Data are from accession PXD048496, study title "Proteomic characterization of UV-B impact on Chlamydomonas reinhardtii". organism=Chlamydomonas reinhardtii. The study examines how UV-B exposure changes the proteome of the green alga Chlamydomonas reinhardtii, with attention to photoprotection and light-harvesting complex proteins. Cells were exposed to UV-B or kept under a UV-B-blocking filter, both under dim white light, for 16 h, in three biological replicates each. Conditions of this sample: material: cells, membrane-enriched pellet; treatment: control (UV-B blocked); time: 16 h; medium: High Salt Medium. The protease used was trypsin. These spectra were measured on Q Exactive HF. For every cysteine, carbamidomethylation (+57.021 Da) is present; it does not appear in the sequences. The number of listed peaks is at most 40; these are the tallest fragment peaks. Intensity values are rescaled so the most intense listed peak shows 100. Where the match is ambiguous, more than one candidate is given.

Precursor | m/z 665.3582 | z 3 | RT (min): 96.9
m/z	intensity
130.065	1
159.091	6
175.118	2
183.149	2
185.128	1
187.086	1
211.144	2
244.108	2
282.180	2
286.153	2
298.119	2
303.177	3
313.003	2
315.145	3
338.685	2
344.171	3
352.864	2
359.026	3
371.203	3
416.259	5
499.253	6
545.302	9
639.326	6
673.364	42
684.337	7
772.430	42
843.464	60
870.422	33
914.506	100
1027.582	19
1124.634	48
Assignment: LAWQGAGWPLAAVQELQR
Confidence in the match: confident, 99%
Chemical formula: C92H140N26O24 | Precursor error: -0.3 ppm | Matched intensity: 93% | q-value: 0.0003 | Source protein: Photosystem I reaction center subunit III, chloroplastic (PSAF, P12356) | Protein positions: 195-212 | Taxon: Chlamydomonas reinhardtii | Measured neutral mass: 1993.053 Da | Order not fixed by the main ion series: L1-A2, Q4-G7
Interpreted peaks:
130.065	1	?
159.091	6	imm. W
175.118	2	y1
183.149	2	internal-PL-CO
185.128	1	b2
187.086	1	?
211.144	2	internal-PL
244.108	2	internal-GW
282.180	2	internal-PLA
286.153	2	y2-NH3
298.119	2	?
303.177	3	y2
313.003	2	?
315.145	3	internal-WQ
338.685	2	?
344.171	3	?
352.864	2	?
359.026	3	?
371.203	3	b3
416.259	5	y3
499.253	6	?
545.302	9	y4
639.326	6	?
673.364	42	y5
684.337	7	b7
772.430	42	y6
843.464	60	y7
870.422	33	b8
914.506	100	y8
1027.582	19	y9
1124.634	48	y10